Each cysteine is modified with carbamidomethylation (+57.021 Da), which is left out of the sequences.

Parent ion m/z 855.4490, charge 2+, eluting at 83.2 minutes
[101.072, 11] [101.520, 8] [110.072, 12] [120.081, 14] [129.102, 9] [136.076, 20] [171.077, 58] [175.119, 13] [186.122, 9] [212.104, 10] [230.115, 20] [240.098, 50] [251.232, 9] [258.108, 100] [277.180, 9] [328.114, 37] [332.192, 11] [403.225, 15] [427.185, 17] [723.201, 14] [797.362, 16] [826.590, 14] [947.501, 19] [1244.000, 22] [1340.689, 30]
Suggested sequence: (+26.02)-SGSLPDDVLLHFAGAGK
Confidence: unlikely, 30%
Could also be: none
Neutral mass: 1708.883 Da
Ion assignments: imm. H at 110.072, imm. F at 120.081, y1-18 at 129.102, b2 at 171.077, y2-18 at 186.122, a3 at 230.115, b3-18 at 240.098, b3 at 258.108, internal PDD at 328.114, y4 at 332.192, y5 at 403.225, internal PDDV at 427.185, b8 at 797.362

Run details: The protease used was trypsin. MS instrument: Q Exactive.